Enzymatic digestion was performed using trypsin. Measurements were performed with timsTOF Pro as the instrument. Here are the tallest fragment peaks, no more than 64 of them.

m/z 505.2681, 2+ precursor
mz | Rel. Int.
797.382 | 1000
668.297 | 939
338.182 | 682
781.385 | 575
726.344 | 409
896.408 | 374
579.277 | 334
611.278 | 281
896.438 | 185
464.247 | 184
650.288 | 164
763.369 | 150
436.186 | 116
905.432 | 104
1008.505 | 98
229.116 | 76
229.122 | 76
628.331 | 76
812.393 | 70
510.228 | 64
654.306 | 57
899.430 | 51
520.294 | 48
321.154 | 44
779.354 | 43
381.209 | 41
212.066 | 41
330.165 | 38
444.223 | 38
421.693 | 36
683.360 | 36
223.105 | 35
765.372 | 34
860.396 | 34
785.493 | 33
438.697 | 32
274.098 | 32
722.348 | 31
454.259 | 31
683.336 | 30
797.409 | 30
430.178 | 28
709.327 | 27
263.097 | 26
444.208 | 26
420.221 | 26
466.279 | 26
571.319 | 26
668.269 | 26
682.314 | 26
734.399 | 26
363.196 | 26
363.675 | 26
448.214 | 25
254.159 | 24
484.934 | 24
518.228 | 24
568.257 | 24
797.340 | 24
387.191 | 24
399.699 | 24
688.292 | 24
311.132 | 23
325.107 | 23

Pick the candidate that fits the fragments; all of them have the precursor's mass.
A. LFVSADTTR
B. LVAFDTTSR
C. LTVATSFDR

B, i.e. LVAFDTTSR. Tally of matched b and y ions: 1 for A, 6 for B and 1 for C.

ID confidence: 99%
Ions assigned: y_3+ = 363.196 | y_6++ = 363.675 | y_4+ = 464.247 | y_5+ = 579.277 | y_6+ = 726.344 | y_7+ = 797.382
Probable co-eluting peptide: LDLGTGDYR, 2+, precursor 505.25. Ions: y_2+ = 338.182 | y_4+ = 510.228 | y_5+ = 611.278 | y_6+ = 668.297 | y_7+ = 781.385 | y_8+ = 896.408